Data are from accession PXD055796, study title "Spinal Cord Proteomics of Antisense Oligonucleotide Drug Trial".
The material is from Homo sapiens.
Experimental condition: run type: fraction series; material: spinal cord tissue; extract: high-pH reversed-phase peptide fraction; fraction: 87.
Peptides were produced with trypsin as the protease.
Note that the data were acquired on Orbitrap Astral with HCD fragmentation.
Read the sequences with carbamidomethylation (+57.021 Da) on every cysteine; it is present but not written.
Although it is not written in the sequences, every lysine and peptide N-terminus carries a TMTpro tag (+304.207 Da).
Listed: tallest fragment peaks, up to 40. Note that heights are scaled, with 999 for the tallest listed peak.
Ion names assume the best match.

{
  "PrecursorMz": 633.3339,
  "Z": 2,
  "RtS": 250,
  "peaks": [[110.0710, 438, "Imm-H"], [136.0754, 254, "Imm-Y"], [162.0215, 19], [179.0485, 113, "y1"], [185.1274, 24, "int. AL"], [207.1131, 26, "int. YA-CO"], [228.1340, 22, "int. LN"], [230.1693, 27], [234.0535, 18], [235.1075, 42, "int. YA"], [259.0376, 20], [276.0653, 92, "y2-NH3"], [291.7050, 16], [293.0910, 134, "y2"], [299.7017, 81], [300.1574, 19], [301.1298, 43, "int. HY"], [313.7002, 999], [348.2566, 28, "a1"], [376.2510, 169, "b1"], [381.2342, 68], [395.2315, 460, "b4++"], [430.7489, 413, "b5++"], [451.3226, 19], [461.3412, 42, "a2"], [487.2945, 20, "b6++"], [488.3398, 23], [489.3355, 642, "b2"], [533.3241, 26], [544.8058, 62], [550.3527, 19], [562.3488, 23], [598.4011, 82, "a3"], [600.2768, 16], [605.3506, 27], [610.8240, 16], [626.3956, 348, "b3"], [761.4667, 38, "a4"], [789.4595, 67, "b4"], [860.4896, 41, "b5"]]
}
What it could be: {"AIHYALNC": 0.99}
Modifications: only the fixed ones; Explained intensity: 70%; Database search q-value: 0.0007; Protein: CD9 antigen (CD9, P21926); Measured neutral mass: 1264.653 Da; Peptide ends: one end was not made by the enzyme; Residues the ladder does not order: none